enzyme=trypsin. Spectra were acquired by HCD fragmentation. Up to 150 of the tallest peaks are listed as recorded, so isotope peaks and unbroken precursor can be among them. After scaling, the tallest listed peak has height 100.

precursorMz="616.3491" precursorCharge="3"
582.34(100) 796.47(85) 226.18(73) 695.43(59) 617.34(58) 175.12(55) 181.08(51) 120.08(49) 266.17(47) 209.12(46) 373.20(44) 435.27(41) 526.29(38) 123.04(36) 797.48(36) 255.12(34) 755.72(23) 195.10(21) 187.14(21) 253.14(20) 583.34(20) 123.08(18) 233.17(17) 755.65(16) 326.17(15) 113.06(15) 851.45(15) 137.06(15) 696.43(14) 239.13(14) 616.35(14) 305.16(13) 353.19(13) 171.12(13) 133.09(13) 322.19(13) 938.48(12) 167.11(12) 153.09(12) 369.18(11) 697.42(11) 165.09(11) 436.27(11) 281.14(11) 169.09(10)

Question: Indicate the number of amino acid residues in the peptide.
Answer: Peptide length = 16 residues.

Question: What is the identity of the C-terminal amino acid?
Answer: R (arginine).

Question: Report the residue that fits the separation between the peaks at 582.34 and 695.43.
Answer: A difference of 113.09 is observed; it matches leucine or isoleucine (L/I), residue mass 113.08.

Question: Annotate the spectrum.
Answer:
175.12	y1+
322.19	y2+
435.27	y3+
582.34	y4+
695.43	y5+
796.47	y6+
526.29	b5+
851.45	b8+
938.48	b9+
305.16	y2-NH3+
616.35	precursor+++
326.17	int. VEP
120.08	imm(F)
436.27	y3+ isotope
583.34	y4+ isotope
696.43	y5+ isotope
697.42	y5+ 2nd isotope
797.48	y6+ isotope

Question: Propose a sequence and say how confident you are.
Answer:
  VPTVEPLDSLTLFLFR: 99%